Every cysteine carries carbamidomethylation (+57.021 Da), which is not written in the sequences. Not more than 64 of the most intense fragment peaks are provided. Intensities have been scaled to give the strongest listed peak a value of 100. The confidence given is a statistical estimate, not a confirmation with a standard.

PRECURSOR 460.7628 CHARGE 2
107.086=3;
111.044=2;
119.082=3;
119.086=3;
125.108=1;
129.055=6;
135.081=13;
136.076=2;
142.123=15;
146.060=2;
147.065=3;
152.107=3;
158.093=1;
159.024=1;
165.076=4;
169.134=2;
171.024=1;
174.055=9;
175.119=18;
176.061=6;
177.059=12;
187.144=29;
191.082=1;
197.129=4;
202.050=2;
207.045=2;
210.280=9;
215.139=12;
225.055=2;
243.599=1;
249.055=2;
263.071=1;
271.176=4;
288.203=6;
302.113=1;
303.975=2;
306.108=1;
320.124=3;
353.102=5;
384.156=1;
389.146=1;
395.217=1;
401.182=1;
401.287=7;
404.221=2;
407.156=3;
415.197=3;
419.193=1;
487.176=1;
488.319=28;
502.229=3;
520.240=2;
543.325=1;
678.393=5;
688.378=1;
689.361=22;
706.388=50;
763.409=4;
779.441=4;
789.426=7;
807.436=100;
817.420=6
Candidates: {"ITW[Dioxidation]SIIR": "strong, 90%"}
Modifications: dioxidation on W3
Chemical formula: C42H69N11O12
Error: -1.8 ppm
Intensity explained: 69%
Bond coverage: 6 of 6
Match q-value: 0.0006
Protein: V-type proton ATPase catalytic subunit A (Atp6v1a, P50516)
Protein's organism: Mus musculus
Measured neutral mass: 919.511 Da
Residues the ladder does not order: none
Annotation:
807.436  y6
706.388  y5
187.144  a2
488.319  y4
689.361  y5-NH3
175.119  y1
215.139  b2
401.287  y3
789.426  y6-H2O
288.203  y2
271.176  y2-NH3
197.129  b2-H2O
320.124  internal TW[Dioxidation]
407.156  internal TW[Dioxidation]S
415.197  b3-H2O
502.229  b4-H2O
520.240  b4
404.221  y6^2
688.378  y5-H2O
419.193  internal W[Dioxidation]SI
306.108  internal W[Dioxidation]S
401.182  internal W[Dioxidation]SI-H2O
395.217  y6-H2O^2
158.093  y1-NH3
389.146  internal TW[Dioxidation]S-H2O
302.113  internal TW[Dioxidation]-H2O

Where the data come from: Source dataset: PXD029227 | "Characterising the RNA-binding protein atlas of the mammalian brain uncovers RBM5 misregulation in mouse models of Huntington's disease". This one is from Mus musculus. Sample details: material: brain hemisphere dissociated cells; genotype: wild type (R6/2 littermate); treatment: not cross-linked; extract: oligo(dT) pull-down of RNA-bound peptides; method: Q Exactive HF, C18 nanoLC, DDA. Proteolysis was carried out with trypsin. Fragmentation method: HCD.